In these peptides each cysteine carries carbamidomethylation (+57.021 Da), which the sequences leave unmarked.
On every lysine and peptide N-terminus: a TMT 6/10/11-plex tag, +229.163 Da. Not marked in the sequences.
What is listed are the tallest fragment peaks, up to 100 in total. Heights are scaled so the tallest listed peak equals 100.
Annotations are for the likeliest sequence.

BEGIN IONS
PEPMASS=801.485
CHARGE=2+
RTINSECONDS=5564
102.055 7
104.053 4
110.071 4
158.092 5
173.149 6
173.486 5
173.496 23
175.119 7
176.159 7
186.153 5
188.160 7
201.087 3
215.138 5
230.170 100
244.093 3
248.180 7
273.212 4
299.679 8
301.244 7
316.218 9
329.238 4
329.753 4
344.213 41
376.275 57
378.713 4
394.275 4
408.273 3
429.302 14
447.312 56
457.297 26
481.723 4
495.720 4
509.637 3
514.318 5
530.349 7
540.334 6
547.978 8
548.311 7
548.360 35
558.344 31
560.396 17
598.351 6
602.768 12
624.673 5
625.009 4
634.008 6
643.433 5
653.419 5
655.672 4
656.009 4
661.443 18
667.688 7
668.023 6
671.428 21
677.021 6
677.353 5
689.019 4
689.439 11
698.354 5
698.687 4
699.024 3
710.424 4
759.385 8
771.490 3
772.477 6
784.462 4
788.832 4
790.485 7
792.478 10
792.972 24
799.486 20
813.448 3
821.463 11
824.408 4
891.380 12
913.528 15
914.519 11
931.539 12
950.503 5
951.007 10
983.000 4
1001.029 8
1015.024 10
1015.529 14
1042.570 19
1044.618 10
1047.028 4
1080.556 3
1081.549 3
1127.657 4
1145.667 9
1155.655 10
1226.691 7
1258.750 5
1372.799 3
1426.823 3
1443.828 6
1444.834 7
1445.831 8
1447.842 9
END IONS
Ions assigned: immonium E 102.06, int LT 215.14, whole tag 230.17, int NE 244.09, a1 316.22, b1 344.21, y1 376.28, a2 429.30, y2 447.31, b2 457.30, a3 530.35, b3-H2O 540.33, b3 558.34, y3 560.40, a4 643.43, b4-H2O 653.42, b4 671.43, y4 689.44, a5 771.49, parent-H2O++ 792.48, parent-NH3++ 792.97, b5 799.49, b6 913.53, y6-NH3 914.52, y6 931.54, b7 1042.57, y7 1044.62, y8-H2O 1127.66, y8 1145.67, b8 1155.66, b9 1226.69, y9 1258.75
Potential peptides:
#1 NLTLQNEIAK [almost certain, 99%]
Modified residues: only the fixed ones
Theoretical neutral mass: 1600.9554 Da
Backbone bonds with an ion: 9 of 9
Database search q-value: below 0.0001
Precursor neutral mass: 1600.955 Da

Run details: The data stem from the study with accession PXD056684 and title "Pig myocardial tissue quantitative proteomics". This sample is of Sus scrofa domesticus origin. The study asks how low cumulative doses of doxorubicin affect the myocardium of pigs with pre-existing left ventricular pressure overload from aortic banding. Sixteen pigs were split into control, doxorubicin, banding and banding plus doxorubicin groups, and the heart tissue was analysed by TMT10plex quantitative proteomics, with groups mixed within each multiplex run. Sample details: strain: Large White; material: myocardial tissue. The proteins underwent trypsin digestion. MS/MS on Orbitrap Fusion, fragmentation by HCD.